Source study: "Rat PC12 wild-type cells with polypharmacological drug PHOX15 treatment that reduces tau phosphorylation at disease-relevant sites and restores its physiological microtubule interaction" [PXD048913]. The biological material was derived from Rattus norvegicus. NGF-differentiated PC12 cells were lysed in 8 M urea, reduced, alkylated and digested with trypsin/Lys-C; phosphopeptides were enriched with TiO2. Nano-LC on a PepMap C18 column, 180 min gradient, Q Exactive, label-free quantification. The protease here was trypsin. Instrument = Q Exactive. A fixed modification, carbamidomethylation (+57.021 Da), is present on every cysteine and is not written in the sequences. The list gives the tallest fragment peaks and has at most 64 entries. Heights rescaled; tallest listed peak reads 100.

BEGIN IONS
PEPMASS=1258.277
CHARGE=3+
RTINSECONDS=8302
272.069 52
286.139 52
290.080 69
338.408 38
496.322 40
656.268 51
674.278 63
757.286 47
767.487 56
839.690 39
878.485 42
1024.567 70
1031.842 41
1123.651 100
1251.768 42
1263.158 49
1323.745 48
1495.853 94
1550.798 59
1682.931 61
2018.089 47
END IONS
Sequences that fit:
* ECVEGVLGGNDYNQNSINQWTASIVEQSIAHLVK (60%)
* another sequence or form (40%)
Assigned peaks: 272.069 is b2-H2O | 286.139 is internal-VEG | 290.080 is b2 | 496.322 is y4 | 656.268 is b6-H2O | 674.278 is b6 | 767.487 is y7 | 1024.567 is y9 | 1123.651 is y10 | 1323.745 is y12 | 1495.853 is y14